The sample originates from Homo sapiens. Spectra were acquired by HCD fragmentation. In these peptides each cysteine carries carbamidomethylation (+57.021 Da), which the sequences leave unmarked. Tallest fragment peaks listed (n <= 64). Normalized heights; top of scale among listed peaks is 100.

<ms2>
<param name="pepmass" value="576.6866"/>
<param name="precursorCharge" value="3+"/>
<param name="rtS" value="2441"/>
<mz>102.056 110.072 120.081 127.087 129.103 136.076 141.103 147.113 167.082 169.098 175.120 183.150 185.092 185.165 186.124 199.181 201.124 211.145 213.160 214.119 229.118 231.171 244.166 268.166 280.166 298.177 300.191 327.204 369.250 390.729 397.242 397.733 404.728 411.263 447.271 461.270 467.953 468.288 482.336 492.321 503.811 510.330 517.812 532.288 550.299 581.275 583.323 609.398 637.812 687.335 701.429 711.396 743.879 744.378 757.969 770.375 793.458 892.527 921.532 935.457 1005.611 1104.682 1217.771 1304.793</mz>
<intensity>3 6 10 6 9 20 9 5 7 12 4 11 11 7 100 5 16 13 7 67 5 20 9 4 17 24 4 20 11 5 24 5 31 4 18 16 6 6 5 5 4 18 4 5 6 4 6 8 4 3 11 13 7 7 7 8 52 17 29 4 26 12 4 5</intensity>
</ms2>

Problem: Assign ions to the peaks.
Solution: 147.113 y1 +K, 244.166 y2 +P, 583.323 y5 +HTT, 793.458 y7 +PL, 892.527 y8 +V, 1005.611 y9 +L, 1104.682 y10 +V, 1217.771 y11 +L, 1304.793 y12 +S, 701.429 y13²⁺ +P, 467.953 y13³⁺, 757.969 y14²⁺ +L, 214.119 b2 +NV, 327.204 b3 +L, 129.103 y1-H2O, 186.124 a2, 167.082 internal-PS-H2O, 183.150 internal-LP-CO, 185.092 internal-PS, 185.165 internal-VL-CO, 201.124 internal-SL, 211.145 internal-LP, 213.160 internal-VL, 280.166 internal-LPS-H2O, 298.177 internal-LPS, 300.191 internal-SLV, 411.263 internal-LPSL, 447.271 internal-VPLH, 510.330 internal-PSLVL, 550.299 internal-PLHTT, 609.398 internal-PSLVLV, 110.072 H immonium, 468.288 y13³⁺+i

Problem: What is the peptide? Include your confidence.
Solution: NVLPSLVLVPLHTTPK 99%